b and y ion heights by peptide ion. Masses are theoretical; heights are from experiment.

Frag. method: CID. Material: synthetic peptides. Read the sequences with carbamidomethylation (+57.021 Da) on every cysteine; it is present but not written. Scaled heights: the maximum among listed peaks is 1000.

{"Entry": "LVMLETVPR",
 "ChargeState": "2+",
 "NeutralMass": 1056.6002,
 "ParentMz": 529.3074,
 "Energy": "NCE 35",
 "mz": [175.12, 213.16, 272.17, 344.20, 371.24, 423.23, 457.28, 472.29, 586.33, 601.33, 687.37, 714.41, 786.44, 845.45, 883.50, 944.52],
 "h": [40, 270, 380, 180, 200, 550, 210, 400, 200, 570, 140, 390, 190, 1000, 20, 30],
 "ion": ["y1+", "b2+", "y2+", "b3+", "y3+", "y7++", "b4+", "y4+", "b5+", "y5+", "b6+", "y6+", "b7+", "y7+", "b8+", "y8+"]}

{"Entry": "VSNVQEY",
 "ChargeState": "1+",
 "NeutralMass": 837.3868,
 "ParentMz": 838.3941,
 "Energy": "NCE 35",
 "mz": [301.15, 400.22, 439.18, 528.28, 538.25, 652.29, 657.32, 739.33],
 "h": [50, 170, 350, 390, 60, 70, 1000, 20],
 "ion": ["b3+", "b4+", "y3+", "b5+", "y4+", "y5+", "b6+", "y6+"]}

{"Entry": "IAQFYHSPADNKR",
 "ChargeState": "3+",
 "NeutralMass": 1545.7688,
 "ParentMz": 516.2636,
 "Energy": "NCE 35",
 "mz": [175.12, 185.13, 209.13, 302.16, 303.21, 313.19, 350.69, 380.69, 394.21, 417.26, 424.21, 460.26, 462.74, 472.73, 508.25, 532.28, 544.27, 565.77, 603.32, 617.80, 623.32, 681.83, 686.84, 700.37, 717.35, 760.38, 787.41, 847.41],
 "h": [60, 80, 30, 10, 10, 50, 60, 10, 80, 50, 40, 50, 100, 40, 60, 30, 200, 10, 20, 590, 20, 1000, 30, 150, 820, 30, 50, 30],
 "ion": ["y1+", "b2+", "y3++", "y5++", "y2+", "b3+", "y6++", "b6++", "y7++", "y3+", "b7++", "b4+", "y8++", "b8++", "b9++", "y4+", "y9++", "b10++", "y5+", "y10++", "b5+", "y11++", "b12++", "y6+", "y12++", "b6+", "y7+", "b7+"]}

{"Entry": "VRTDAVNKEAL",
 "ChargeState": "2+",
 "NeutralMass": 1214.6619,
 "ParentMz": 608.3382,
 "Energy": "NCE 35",
 "mz": [203.14, 256.18, 332.18, 372.72, 442.75, 460.28, 472.25, 507.27, 543.29, 574.32, 642.36, 673.39, 744.43, 756.40, 884.49, 960.50, 1013.54],
 "h": [10, 30, 20, 10, 120, 70, 280, 770, 1000, 90, 420, 20, 130, 350, 290, 30, 20],
 "ion": ["y2+", "b2+", "y3+", "y7++", "b8++", "y4+", "b4+", "b9++", "b5+", "y5+", "b6+", "y6+", "y7+", "b7+", "b8+", "y9+", "b9+"]}

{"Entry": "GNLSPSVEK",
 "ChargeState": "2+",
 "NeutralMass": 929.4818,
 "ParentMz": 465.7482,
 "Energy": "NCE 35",
 "mz": [147.11, 172.07, 276.16, 285.16, 372.19, 380.22, 437.24, 559.31, 646.34, 655.34, 759.42, 784.38],
 "h": [20, 250, 30, 340, 260, 40, 20, 820, 1000, 30, 350, 30],
 "ion": ["y1+", "b2+", "y2+", "b3+", "b4+", "y7++", "y8++", "y5+", "y6+", "b7+", "y7+", "b8+"]}

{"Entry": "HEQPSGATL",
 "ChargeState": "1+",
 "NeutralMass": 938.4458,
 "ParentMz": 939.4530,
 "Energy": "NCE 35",
 "mz": [267.11, 361.21, 395.17, 448.24, 545.29, 579.25, 636.27, 673.35, 707.31, 802.39, 808.36],
 "h": [30, 20, 340, 20, 1000, 90, 150, 370, 840, 60, 630],
 "ion": ["b2+", "y4+", "b3+", "y5+", "y6+", "b5+", "b6+", "y7+", "b7+", "y8+", "b8+"]}

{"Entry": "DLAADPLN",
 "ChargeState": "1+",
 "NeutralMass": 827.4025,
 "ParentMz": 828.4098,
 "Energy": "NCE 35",
 "mz": [246.14, 300.16, 343.20, 371.19, 458.22, 486.22, 529.26, 583.27, 600.30, 696.36, 713.38],
 "h": [20, 40, 1000, 20, 340, 130, 150, 40, 200, 990, 110],
 "ion": ["y2+", "b3+", "y3+", "b4+", "y4+", "b5+", "y5+", "b6+", "y6+", "b7+", "y7+"]}

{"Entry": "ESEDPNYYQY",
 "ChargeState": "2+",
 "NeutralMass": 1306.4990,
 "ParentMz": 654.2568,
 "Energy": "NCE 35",
 "mz": [310.14, 346.12, 461.15, 473.20, 558.20, 636.27, 672.25, 750.31, 835.31, 847.36, 962.39, 998.37, 1126.43],
 "h": [120, 12, 84, 747, 24, 494, 72, 24, 1000, 205, 36, 169, 337],
 "ion": ["y2+", "b3+", "b4+", "y3+", "b5+", "y4+", "b6+", "y5+", "b7+", "y6+", "y7+", "b8+", "b9+"]}

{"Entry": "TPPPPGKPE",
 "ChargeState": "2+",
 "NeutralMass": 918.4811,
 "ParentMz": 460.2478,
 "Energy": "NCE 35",
 "mz": [199.11, 245.11, 264.14, 296.16, 312.67, 361.20, 409.72, 527.28, 624.34, 675.38, 721.39],
 "h": [80, 20, 20, 30, 50, 1000, 110, 30, 80, 10, 310],
 "ion": ["b2+", "y2+", "y5++", "b3+", "y6++", "y7++", "y8++", "y5+", "y6+", "b7+", "y7+"]}

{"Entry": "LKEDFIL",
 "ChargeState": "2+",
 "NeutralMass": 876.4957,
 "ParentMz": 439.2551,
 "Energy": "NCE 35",
 "mz": [132.10, 242.19, 243.63, 245.19, 317.17, 371.23, 373.71, 382.71, 392.25, 486.26, 633.32, 636.32, 746.41, 764.42],
 "h": [180, 60, 30, 80, 20, 30, 230, 50, 30, 30, 170, 50, 1000, 30],
 "ion": ["y1+", "b2+", "b4++", "y2+", "b5++", "b3+", "b6++", "y6++", "y3+", "b4+", "b5+", "y5+", "b6+", "y6+"]}

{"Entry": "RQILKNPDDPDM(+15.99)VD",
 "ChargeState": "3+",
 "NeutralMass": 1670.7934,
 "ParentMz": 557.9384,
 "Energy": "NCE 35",
 "mz": [233.11, 483.28, 511.34, 540.79, 592.23, 646.83, 707.26, 720.35, 769.89],
 "h": [40, 40, 10, 110, 20, 40, 10, 1000, 830],
 "ion": ["y2+", "b8++", "b4+", "b9++", "y5+", "b11++", "y6+", "b12++", "b13++"]}

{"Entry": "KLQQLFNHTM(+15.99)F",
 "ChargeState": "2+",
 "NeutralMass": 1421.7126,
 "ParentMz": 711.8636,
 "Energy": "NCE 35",
 "mz": [242.19, 306.20, 313.12, 370.24, 414.17, 436.75, 463.22, 498.30, 505.28, 551.23, 555.81, 591.27, 611.39, 629.32, 647.82, 665.27, 758.46, 812.34, 872.50, 925.42, 1009.56, 1053.48, 1110.61, 1181.54, 1294.62],
 "h": [67, 17, 167, 100, 233, 33, 33, 33, 150, 283, 633, 50, 367, 1000, 217, 467, 350, 500, 217, 250, 650, 183, 483, 117, 167],
 "ion": ["b2+", "b5++", "y2+", "b3+", "y3+", "b7++", "y7++", "b4+", "b8++", "y4+", "b9++", "y9++", "b5+", "b10++", "y10++", "y5+", "b6+", "y6+", "b7+", "y7+", "b8+", "y8+", "b9+", "y9+", "y10+"]}

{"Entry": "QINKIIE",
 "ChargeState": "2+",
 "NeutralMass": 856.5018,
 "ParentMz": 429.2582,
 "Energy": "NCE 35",
 "mz": [148.06, 242.15, 242.65, 261.14, 299.19, 308.69, 356.19, 374.23, 484.29, 502.32, 597.37, 616.37, 710.46],
 "h": [1000, 86, 69, 535, 69, 52, 259, 155, 52, 52, 310, 379, 931],
 "ion": ["y1+", "b2+", "b4++", "y2+", "b5++", "y5++", "b3+", "y3+", "b4+", "y4+", "b5+", "y5+", "b6+"]}

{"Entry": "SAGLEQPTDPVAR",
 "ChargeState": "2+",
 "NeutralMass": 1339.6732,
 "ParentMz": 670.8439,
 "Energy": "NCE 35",
 "mz": [216.10, 246.16, 329.18, 378.21, 442.28, 458.22, 506.76, 557.30, 586.28, 591.81, 658.35, 755.40, 784.38, 883.46, 899.41, 1012.51, 1095.53, 1166.57],
 "h": [30, 10, 60, 20, 260, 110, 10, 40, 250, 80, 30, 1000, 20, 300, 120, 180, 20, 20],
 "ion": ["b3+", "y2+", "b4+", "y7++", "y4+", "b5+", "y9++", "y5+", "b6+", "y11++", "y6+", "y7+", "b8+", "y8+", "b9+", "y9+", "b11+", "b12+"]}